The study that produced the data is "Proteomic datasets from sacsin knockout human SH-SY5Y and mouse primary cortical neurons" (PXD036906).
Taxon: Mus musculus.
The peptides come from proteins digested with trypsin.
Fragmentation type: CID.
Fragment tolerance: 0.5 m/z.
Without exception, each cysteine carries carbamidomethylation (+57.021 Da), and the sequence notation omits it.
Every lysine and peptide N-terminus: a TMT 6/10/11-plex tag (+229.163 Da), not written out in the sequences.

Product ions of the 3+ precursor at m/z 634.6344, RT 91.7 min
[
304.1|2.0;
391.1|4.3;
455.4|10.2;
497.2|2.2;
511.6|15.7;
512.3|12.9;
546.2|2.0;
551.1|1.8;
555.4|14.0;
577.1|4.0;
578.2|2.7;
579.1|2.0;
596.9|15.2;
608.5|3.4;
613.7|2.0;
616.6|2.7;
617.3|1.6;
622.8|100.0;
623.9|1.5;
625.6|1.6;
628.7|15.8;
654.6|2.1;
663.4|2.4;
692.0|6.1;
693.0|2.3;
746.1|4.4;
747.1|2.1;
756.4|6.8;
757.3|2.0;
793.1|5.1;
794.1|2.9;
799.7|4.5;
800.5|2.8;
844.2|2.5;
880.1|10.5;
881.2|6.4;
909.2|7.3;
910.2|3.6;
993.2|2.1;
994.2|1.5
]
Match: EVCGAYLSTDWSER - 99%
Modifications: only the fixed ones
Formula: C79[13C]4H125N20[15N]O28S
Calculated monoisotopic mass: 1900.8828 Da
Explained intensity: 40%
Order not fixed by the main ion series: E1-A5, W11-S12, E13-R14
Fragment annotation:
[
304.1|2.0 none;
391.1|4.3 none;
455.4|10.2 none;
497.2|2.2 y8^2;
511.6|15.7 b7^2;
512.3|12.9 none;
546.2|2.0 b8-H2O^2;
551.1|1.8 none;
555.4|14.0 b8^2;
577.1|4.0 y4;
578.2|2.7 none;
579.1|2.0 none;
596.9|15.2 b9-H2O^2 or b9-NH3^2;
608.5|3.4 none;
613.7|2.0 none;
616.6|2.7 none;
617.3|1.6 none;
622.8|100.0 none;
623.9|1.5 none;
625.6|1.6 none;
628.7|15.8 parent-H2O^3;
654.6|2.1 none;
663.4|2.4 none;
692.0|6.1 y5;
693.0|2.3 y5+i;
746.1|4.4 b5;
747.1|2.1 none;
756.4|6.8 none;
757.3|2.0 none;
793.1|5.1 y6;
794.1|2.9 y6+i;
799.7|4.5 b12^2;
800.5|2.8 none;
844.2|2.5 none;
880.1|10.5 y7;
881.2|6.4 none;
909.2|7.3 b6;
910.2|3.6 b6+i;
993.2|2.1 y8;
994.2|1.5 y8+i
]